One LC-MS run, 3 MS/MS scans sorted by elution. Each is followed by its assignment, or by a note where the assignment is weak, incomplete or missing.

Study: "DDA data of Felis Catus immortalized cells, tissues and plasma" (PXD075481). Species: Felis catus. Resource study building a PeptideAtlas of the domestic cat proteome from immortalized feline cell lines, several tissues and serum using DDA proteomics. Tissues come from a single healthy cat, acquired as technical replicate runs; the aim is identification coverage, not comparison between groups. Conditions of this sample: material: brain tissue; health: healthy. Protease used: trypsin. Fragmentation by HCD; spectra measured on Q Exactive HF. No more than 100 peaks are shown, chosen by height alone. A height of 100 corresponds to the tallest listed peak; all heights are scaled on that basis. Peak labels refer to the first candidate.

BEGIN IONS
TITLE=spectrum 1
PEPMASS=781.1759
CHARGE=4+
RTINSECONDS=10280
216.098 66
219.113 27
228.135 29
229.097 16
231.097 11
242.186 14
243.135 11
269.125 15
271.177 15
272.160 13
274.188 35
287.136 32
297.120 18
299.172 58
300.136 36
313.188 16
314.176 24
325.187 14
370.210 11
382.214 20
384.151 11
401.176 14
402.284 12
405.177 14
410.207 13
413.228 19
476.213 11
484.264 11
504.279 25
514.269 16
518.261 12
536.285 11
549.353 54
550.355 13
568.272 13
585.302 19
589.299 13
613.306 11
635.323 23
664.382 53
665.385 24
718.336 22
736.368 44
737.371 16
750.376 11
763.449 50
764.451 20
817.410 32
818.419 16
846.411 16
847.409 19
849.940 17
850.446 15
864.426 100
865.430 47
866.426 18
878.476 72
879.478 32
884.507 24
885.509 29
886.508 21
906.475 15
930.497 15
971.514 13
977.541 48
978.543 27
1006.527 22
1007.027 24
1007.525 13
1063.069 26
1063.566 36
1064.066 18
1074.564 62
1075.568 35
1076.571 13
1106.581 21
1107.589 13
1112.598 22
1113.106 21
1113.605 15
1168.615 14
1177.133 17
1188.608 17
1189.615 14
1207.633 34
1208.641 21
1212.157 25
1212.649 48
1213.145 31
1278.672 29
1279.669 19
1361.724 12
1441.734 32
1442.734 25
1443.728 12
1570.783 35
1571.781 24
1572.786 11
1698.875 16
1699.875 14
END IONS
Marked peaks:
y3	402.284
y4	549.353
y5	664.382
y6	763.449
y7	878.476
y8	977.541
y9	1106.581
y10	1207.633
y11	1278.672
y12	1441.734
y13	1570.783
y14	1698.875
y14++	849.940
y15++	906.475
y17++	1006.527
y18++	1063.069
y19++	1112.598
y21++	1212.157
b3	272.160
b6	585.302
b4-H2O	382.214
b6-NH3	568.272
internal ASQ-H2O	269.125
internal ASQ	287.136
internal ANI	299.172
internal IAQ	313.188
internal ANIA	370.210
internal SQAN	401.176
y4 isotope	550.355
y5 isotope	665.385
y6 isotope	764.451
y14++ isotope	850.446
y7 isotope	879.478
y8 isotope	978.543
y17++ isotope	1007.027
y17++ 2nd isotope	1007.525
y18++ isotope	1063.566
y18++ 2nd isotope	1064.066
y9 isotope	1107.589
y19++ isotope	1113.106
y19++ 2nd isotope	1113.605
y10 isotope	1208.641
y21++ isotope	1212.649
y21++ 2nd isotope	1213.145
y11 isotope	1279.669
y12 isotope	1442.734
y12 2nd isotope	1443.728
y13 isotope	1571.781
y13 2nd isotope	1572.786
y14 isotope	1699.875
Best match: LASQANIAQVLAELKEYATEVDVDFVRK picked at isotope +1 - 65% or LASQANIAQ(deam)VLAELKEYATEVDVDFVRK - 25%
Deamidation and a 13C precursor both add about 1 Da.

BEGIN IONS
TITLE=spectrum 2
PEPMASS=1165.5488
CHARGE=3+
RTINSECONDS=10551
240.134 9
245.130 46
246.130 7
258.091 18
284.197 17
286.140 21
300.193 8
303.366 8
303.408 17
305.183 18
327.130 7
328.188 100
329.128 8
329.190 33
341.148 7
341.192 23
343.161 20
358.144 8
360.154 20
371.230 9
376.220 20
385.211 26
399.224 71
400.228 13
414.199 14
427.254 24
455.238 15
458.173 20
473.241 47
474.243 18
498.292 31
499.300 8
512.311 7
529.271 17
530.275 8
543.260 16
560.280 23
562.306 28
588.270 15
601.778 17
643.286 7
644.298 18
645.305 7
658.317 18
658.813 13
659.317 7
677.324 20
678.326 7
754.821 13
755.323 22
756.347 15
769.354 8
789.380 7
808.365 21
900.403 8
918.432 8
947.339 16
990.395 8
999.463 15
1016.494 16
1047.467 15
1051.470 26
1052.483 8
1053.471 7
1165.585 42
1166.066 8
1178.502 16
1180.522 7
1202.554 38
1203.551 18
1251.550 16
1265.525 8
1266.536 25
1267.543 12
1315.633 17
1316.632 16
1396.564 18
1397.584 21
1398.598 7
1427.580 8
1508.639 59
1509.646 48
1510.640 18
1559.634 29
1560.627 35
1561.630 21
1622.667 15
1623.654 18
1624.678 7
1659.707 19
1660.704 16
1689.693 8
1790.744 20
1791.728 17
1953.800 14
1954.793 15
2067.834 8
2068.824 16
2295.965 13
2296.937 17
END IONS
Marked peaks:
y3	305.183
y4	376.220
y5	562.306
y6	677.324
y7	808.365
y9	1051.470
y10	1180.522
y11	1251.550
y13	1508.639
y13++	754.821
y14	1623.654
b5	560.280
b5-NH3	543.260
b7-NH3	769.354
y6 isotope	678.326
y13++ isotope	755.323
y13 isotope	1509.646
y13 2nd isotope	1510.640
Best match: FALNNPEM(ox)VEGLVLINVN(deam)PC(cam)AEGWMDWAASK picked at isotope +2 - 35% or FALNNPEMVEGLVLINVNP(ox)C(cam)AEGWMDWAASK picked at isotope +3 - 20% or FALNNPEM(ox)VEGLVLIN(deam)VNPC(cam)AEGWMDWAASK picked at isotope +2 - 15% or FALNNPEM(ox)VEGLVLINVNPC(cam)AEGWMDWAASK picked at isotope +3 - 15%
Protein's organism: Felis catus

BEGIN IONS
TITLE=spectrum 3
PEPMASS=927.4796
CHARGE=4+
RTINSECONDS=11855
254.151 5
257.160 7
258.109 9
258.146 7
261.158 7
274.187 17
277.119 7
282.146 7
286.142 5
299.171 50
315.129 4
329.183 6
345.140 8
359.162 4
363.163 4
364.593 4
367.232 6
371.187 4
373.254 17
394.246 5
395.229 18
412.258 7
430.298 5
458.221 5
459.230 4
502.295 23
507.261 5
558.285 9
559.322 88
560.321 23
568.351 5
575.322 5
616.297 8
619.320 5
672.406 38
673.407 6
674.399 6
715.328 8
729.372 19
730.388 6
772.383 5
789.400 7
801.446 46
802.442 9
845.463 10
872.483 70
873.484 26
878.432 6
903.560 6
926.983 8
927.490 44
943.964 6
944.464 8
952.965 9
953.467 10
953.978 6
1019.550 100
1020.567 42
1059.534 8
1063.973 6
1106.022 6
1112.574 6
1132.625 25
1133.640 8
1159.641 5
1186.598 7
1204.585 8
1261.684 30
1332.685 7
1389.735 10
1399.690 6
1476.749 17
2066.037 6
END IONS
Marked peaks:
y2	274.187
y3	373.254
y4	502.295
y5	559.322
y6	672.406
y7	801.446
y8	872.483
y9	1019.550
y10	1132.625
y11	1261.684
y13	1389.735
y14	1476.749
b3	299.171
b4	412.258
b5	575.322
b6	674.399
b7	789.400
b11	1204.585
b18++	952.965
y2-NH3	257.160
y14-NH3++	730.388
b3-NH3	282.146
b4-H2O	394.246
b4-NH3	395.229
b5-NH3	558.285
b7-NH3	772.383
b18-H2O++	943.964
b18-NH3++	944.464
internal QE	258.109
internal KE	258.146
internal IF	261.158
internal LSGA	329.183
internal SQE	345.140
y5 isotope	560.321
y6 isotope	673.407
y7 isotope	802.442
y8 isotope	873.484
b18++ isotope	953.467
Best match: QAVLYVDSQEAALKESGDVLLSGAEIFAELGEVVR picked at isotope +1 - 95%
PTMs: none; Theoretical neutral mass: 3704.9149 Da; Matched intensity: 72%; Protein's organism: Felis catus; Order not fixed by the main ion series: Q1-V3, S8-A11, A12-D18, V19-L21, G23-A24, V34-R35